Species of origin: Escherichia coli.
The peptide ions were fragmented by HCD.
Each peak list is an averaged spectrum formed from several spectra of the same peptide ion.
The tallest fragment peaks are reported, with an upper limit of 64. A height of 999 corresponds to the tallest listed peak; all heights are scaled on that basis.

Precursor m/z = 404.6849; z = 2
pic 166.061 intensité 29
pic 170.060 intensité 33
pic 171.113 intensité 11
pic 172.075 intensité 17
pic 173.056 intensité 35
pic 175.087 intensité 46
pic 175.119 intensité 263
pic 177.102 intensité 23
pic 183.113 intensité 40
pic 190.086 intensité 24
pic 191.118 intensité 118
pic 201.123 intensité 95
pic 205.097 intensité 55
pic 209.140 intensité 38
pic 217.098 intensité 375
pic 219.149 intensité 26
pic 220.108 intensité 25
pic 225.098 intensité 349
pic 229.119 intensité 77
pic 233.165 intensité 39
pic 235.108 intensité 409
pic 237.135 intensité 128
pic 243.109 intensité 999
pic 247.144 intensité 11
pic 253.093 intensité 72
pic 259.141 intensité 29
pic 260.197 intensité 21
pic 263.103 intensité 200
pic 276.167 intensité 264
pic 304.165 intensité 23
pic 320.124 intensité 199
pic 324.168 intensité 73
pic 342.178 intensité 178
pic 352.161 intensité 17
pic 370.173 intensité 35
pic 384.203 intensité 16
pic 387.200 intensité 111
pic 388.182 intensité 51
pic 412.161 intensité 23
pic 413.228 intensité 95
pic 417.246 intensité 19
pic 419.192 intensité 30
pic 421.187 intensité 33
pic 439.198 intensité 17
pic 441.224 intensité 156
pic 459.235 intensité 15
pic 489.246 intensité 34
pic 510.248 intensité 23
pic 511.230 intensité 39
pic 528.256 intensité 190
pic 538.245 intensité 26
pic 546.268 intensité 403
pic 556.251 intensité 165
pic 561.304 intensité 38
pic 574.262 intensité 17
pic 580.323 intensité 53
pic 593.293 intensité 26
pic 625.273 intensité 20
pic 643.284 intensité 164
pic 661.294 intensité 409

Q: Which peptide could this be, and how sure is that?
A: FDGFVHS
How sure: 0.99

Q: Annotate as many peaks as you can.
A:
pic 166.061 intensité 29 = unknown
pic 170.060 intensité 33 = unknown
pic 171.113 intensité 11 = unknown
pic 172.075 intensité 17 = unknown
pic 173.056 intensité 35 = int(DG)
pic 175.087 intensité 46 = unknown
pic 175.119 intensité 263 = unknown
pic 177.102 intensité 23 = int(GF-CO)
pic 183.113 intensité 40 = unknown
pic 190.086 intensité 24 = unknown
pic 191.118 intensité 118 = unknown
pic 201.123 intensité 95 = unknown
pic 205.097 intensité 55 = int(GF)
pic 209.140 intensité 38 = int(VH-CO)
pic 217.098 intensité 375 = unknown
pic 219.149 intensité 26 = int(FV-CO)
pic 220.108 intensité 25 = unknown
pic 225.098 intensité 349 = y2-H2O
pic 229.119 intensité 77 = unknown
pic 233.165 intensité 39 = unknown
pic 235.108 intensité 409 = a2
pic 237.135 intensité 128 = int(VH)
pic 243.109 intensité 999 = y2
pic 247.144 intensité 11 = int(FV)
pic 253.093 intensité 72 = unknown
pic 259.141 intensité 29 = unknown
pic 260.197 intensité 21 = unknown
pic 263.103 intensité 200 = b2
pic 276.167 intensité 264 = unknown
pic 304.165 intensité 23 = int(GFV)
pic 320.124 intensité 199 = b3
pic 324.168 intensité 73 = y3-H2O
pic 342.178 intensité 178 = y3
pic 352.161 intensité 17 = b6++
pic 370.173 intensité 35 = unknown
pic 384.203 intensité 16 = int(FVH)
pic 387.200 intensité 111 = unknown
pic 388.182 intensité 51 = unknown
pic 412.161 intensité 23 = unknown
pic 413.228 intensité 95 = unknown
pic 417.246 intensité 19 = unknown
pic 419.192 intensité 30 = int(DGFV)
pic 421.187 intensité 33 = unknown
pic 439.198 intensité 17 = unknown
pic 441.224 intensité 156 = int(GFVH)
pic 459.235 intensité 15 = unknown
pic 489.246 intensité 34 = y4
pic 510.248 intensité 23 = unknown
pic 511.230 intensité 39 = unknown
pic 528.256 intensité 190 = y5-H2O
pic 538.245 intensité 26 = unknown
pic 546.268 intensité 403 = y5
pic 556.251 intensité 165 = unknown
pic 561.304 intensité 38 = unknown
pic 574.262 intensité 17 = unknown
pic 580.323 intensité 53 = unknown
pic 593.293 intensité 26 = unknown
pic 625.273 intensité 20 = unknown
pic 643.284 intensité 164 = y6-H2O
pic 661.294 intensité 409 = y6

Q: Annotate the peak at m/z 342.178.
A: At m/z 342.178: y3, corresponding to the last 3 residues (VHS), charge 1+.

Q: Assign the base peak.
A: m/z 243.109 is identified as y2, representing the last 2 residues (HS), charge 1+.

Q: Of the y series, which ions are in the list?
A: y2, y3, y4, y5 and y6.

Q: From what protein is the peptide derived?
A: Enoyl-[acyl-carrier-protein] reductase [NADH] FabI (fabI, P0AEK4), residues 85 to 91.